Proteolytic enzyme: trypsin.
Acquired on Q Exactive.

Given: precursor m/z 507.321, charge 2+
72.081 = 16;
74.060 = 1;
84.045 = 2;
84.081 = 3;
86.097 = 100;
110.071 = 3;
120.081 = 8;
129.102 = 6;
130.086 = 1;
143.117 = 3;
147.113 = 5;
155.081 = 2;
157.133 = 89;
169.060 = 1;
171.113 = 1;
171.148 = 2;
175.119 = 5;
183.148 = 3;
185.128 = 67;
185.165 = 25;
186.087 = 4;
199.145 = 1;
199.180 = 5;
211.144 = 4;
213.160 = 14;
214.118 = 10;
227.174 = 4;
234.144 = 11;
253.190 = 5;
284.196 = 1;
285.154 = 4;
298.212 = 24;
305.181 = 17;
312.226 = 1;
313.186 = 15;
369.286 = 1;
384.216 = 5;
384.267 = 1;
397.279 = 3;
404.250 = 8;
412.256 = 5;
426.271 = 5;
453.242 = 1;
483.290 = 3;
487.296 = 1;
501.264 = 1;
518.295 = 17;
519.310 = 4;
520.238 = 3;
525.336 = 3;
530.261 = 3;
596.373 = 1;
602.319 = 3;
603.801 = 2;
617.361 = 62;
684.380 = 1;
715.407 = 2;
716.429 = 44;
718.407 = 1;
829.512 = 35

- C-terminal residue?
  It is lysine (K).

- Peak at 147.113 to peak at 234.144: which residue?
  Spacing 87.031 -> serine (S), residue mass 87.032.

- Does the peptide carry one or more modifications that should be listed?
  No.

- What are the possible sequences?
  ALLVVNVASK
Confidence: 99%

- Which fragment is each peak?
  L/I immonium 86.10 | a2 157.13 | b2 185.13 | y6 617.36 | y7 716.43 | y8 829.51 | int LV-CO 185.17 | b3 298.21 | y3 305.18 | y5 518.30 | V immonium 72.08 | int VVN 313.19 | int LV 213.16 | y2 234.14 | int VN 214.12 | y4 404.25 | y1-H2O 129.10 | int VVNV 412.26 | int LVVN 426.27 | y1 147.11 | int LL-CO 199.18 | int NVA 285.15 | int LL 227.17 | int VA-CO 143.12 | K-NH3 immonium 84.08 | b4 397.28 | int VV-CO 171.15 | int VV 199.15 | int LVV 312.23 | a4 369.29 | y5-NH3 501.26 | y1-NH3 130.09 | int VA 171.11

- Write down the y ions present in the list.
  y1, y2, y3, y4, y5, y6, y7 and y8.

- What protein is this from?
  Glutathione peroxidase (RAM_08375, A0A9R0NT89), residues 25 to 34.